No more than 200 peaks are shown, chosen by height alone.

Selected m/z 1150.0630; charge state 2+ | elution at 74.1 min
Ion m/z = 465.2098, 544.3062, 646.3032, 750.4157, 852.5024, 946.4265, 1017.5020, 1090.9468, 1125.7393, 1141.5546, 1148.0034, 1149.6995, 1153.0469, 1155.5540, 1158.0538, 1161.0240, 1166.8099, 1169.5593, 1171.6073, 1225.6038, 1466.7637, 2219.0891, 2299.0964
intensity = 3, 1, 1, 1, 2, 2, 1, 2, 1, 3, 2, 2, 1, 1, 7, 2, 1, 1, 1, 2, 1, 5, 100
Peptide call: SNITGDMNIAIDHVEGELTNR
Conf.: 60%
Not ruled out: none of these [40%]
Precursor neutral mass: 2298.111 Da
Annotated peaks: 2299.0964 p, 1141.5546 p-NH3^2+, 946.4265 b9, 1466.7637 y13, 1169.5593 y10

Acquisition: The material is from Flavobacterium johnsoniae. The sample: medium: CYE medium. Cleaved with trypsin. The peptides were measured on timsTOF Pro.